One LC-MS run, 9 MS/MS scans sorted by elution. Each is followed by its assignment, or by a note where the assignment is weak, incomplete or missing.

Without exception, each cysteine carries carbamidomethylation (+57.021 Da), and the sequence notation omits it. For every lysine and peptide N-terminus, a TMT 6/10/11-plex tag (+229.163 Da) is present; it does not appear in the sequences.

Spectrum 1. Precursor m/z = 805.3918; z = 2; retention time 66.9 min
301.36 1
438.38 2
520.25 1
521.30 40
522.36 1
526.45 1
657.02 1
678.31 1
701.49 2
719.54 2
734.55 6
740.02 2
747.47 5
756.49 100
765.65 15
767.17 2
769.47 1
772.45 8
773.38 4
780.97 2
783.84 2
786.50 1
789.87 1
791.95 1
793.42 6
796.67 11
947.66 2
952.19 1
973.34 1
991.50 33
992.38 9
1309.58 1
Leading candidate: AHT[Phospho]PTPGIYMGR, likely, 75%
What each peak is: 521.30: b3-H3PO4+, 522.36: b3-H3PO4+ iso1, 719.54: b5-H3PO4+, 756.49: prec-H3PO4++, 793.42: y7+, 796.67: prec-H2O++, 991.50: y9+, 992.38: y9+ iso1

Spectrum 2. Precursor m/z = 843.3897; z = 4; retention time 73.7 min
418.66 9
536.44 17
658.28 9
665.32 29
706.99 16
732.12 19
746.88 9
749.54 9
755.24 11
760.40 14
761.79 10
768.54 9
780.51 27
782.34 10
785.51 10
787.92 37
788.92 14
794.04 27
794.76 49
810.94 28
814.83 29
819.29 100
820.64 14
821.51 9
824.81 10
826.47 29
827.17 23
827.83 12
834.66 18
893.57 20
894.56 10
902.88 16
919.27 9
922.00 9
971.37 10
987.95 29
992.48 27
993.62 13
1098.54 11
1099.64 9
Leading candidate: NHRESNSNQCVYAAHNS[Phospho]VVIDECK selected as M+1, unlikely, 15% or NHRES[Phospho]NSNQCVYAAHNSVVIDECK selected as M+1, unlikely, 15% or NHRESNS[Phospho]NQCVYAAHNSVVIDECK selected as M+1, unlikely, 15% or N[Deamidated]HRESNSNQCVY[Phospho]AAHNSVVIDECK, unlikely, 5%
What each peak is (first sequence): 536.44: y2+, 665.32: y3+, 780.51: y4+, 826.47: y12++ or b19+++, 893.57: y5+, 894.56: y5+ iso1, 922.00: b14-H2O++, 992.48: y6+, 993.62: y6+ iso1

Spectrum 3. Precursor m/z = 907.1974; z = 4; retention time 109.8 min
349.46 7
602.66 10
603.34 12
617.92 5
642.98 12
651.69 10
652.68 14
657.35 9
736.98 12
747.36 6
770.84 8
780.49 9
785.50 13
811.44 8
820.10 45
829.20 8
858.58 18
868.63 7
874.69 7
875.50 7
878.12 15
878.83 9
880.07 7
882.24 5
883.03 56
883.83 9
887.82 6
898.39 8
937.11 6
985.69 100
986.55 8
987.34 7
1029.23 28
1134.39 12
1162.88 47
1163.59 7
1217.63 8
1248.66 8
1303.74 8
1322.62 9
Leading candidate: RESLT[Phospho]SFGN[Deamidated]GPLSPGGPSKPGGGGGGPGSSSTSR, possible, 50%
What each peak is: 642.98: b9-H2O++, 657.35: y21+++, 785.50: b12++, 820.10: b13-H2O++, 875.50: y10-NH3+, 883.03: prec-H3PO4++++, 937.11: y20++, 985.69: y21++, 1029.23: y22++, 1134.39: y24++, 1162.88: y25++, 1217.63: y15+, 1248.66: y27++, 1322.62: y28++

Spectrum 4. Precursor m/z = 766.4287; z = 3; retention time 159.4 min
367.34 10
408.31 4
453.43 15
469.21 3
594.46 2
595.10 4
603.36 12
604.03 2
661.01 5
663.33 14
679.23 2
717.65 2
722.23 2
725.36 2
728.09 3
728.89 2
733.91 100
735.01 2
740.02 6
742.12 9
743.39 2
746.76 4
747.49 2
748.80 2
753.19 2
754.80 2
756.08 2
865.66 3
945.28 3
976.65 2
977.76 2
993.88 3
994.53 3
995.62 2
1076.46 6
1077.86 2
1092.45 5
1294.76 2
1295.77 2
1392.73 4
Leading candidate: unknown

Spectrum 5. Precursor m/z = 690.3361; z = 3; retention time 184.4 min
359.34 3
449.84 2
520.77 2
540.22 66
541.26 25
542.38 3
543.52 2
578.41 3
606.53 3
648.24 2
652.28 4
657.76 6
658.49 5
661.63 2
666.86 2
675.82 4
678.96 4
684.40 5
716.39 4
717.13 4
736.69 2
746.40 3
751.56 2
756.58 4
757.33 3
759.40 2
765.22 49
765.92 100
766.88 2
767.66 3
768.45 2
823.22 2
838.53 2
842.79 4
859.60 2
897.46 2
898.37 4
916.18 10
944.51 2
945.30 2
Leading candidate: FS[Phospho]WGAEGQKPGFGY, possible, 40%
What each peak is: 540.22: y5+, 541.26: y5+ iso1, 606.53: y9++, 716.39: b9-H3PO4++, 765.22: b10-H3PO4++ or b9++, 916.18: b12++

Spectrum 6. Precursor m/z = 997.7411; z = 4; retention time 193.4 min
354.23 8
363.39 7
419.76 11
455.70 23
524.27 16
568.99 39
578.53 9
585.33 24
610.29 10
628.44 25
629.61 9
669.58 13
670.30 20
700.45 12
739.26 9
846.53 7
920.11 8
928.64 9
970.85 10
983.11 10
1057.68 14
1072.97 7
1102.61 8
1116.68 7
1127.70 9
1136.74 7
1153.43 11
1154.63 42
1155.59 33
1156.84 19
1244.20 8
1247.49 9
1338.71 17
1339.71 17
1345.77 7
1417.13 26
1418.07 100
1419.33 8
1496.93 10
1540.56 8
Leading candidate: AEPTPLASSAPPAGSLYSS[Phospho]PVNSSAPLAEDIDPELAR selected as M+1, possible, 50% or AEPTPLASSAPPAGSLYS[Phospho]SPVNSSAPLAEDIDPELAR selected as M+1, unlikely, 10% or AEPTPLASSAPPAGSLYSSPVNS[Phospho]SAPLAEDIDPELAR selected as M+1, unlikely, 10% or AEPTPLASSAPPAGS[Phospho]LYSSPVNSSAPLAEDIDPELAR selected as M+1, unlikely, 5%
Positional isomers that this scan does not fully resolve.
What each peak is (first sequence): 363.39: b5++, 585.33: y5+, 610.29: b4-H2O+, 628.44: b4+, 629.61: b4+ iso1, 670.30: y12++, 700.45: y6+, 739.26: b14++, 928.64: y8+, 1057.68: y9+, 1154.63: b10+, 1155.59: b10+ iso1, 1338.71: y12+, 1339.71: y12+ iso1, 1417.13: b28-H3PO4++ or y27++, 1496.93: y14+

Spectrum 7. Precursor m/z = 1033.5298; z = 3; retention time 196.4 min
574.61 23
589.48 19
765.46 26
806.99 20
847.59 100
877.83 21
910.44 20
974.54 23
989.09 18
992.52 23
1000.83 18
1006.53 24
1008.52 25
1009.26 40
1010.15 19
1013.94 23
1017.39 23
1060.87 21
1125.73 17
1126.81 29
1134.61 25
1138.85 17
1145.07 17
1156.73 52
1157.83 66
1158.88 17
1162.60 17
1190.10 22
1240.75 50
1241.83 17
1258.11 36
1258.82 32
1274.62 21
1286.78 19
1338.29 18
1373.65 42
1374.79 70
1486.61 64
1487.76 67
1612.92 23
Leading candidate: GSGS[Phospho]VDETLFALPAASEPVIPSSAEK selected as M+1, unlikely, 25% or GS[Phospho]GSVDETLFALPAASEPVIPSSAEK selected as M+1, unlikely, 20% or GSGSVDET[Phospho]LFALPAASEPVIPSSAEK selected as M+1, unlikely, 15%
Positional isomers that this scan does not fully resolve.
What each peak is (first sequence): 847.59: y6+, 1000.83: prec-H3PO4+++, 1125.73: b21-H3PO4++, 1134.61: y20-H2O++, 1156.73: y9+, 1274.62: a10+, 1373.65: b11+, 1486.61: b12+, 1487.76: b12+ iso1

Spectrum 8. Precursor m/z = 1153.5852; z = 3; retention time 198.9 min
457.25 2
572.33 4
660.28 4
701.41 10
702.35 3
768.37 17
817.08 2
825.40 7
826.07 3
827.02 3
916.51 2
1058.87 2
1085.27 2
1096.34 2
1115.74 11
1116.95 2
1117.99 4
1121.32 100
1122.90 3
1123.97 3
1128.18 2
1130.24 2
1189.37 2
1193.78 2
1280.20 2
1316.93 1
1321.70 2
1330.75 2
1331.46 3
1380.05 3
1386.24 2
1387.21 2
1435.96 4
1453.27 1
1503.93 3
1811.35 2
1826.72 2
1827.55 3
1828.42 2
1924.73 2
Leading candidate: NIDQS[Phospho]EFEGFSFVN[Deamidated]SEFLKPEVK, likely, 80%
What each peak is: 572.33: b3+, 660.28: y7++, 701.41: y4+, 702.35: y4+ iso1, 768.37: y9++, 825.40: y10++, 1085.27: y15-H2O++, 1115.74: a7+, 1121.32: prec-H3PO4+++, 1330.75: b19-H3PO4++, 1331.46: y19-H3PO4++, 1826.72: b14-H3PO4+, 1924.73: b14+

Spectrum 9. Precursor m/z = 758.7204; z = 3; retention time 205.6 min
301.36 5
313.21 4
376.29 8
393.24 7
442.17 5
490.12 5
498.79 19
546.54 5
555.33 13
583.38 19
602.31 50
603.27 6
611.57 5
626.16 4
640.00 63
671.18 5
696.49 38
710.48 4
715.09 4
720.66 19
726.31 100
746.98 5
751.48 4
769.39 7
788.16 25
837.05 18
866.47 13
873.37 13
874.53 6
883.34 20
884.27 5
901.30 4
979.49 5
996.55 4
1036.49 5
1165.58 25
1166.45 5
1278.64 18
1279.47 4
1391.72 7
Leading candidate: FSVFYYEILNS[Phospho]PEK, confident, 99%
PTMs: phosphorylation on S11
What each peak is: 376.29: y1+, 393.24: y5-H3PO4++, 442.17: y5++, 498.79: y6++, 555.33: y7++, 583.38: b7++, 602.31: y3+, 603.27: y3+ iso1, 640.00: b8++, 696.49: b9++, 710.48: b4+, 726.31: prec-H3PO4+++, 751.48: y4-H2O+, 769.39: y4+, 788.16: b11-H3PO4++, 837.05: b11++, 866.47: y5-NH3+, 873.37: b5+, 874.53: b5+ iso1, 883.34: y5+, 884.27: y5+ iso1, 979.49: y6-NH3+, 996.55: y6+, 1036.49: b6+, 1165.58: b7+, 1166.45: b7+ iso1, 1278.64: b8+, 1279.47: b8+ iso1, 1391.72: b9+

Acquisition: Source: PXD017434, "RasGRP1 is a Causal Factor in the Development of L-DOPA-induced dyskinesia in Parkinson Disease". The sample derives from Mus musculus. The study asks how striatal RasGRP1 contributes to L-DOPA-induced dyskinesia in a 6-hydroxydopamine lesioned mouse model of Parkinson disease. Striatum from wild type and RasGRP1 knockout mice treated with L-DOPA was analysed by TMT-labelled phosphoproteomics, with both genotypes multiplexed in each plex. Proteolysis: trypsin. The instrument in this experiment was Orbitrap Fusion; ions were fragmented by CID. The fragment scans are low resolution (about ±0.5 m/z).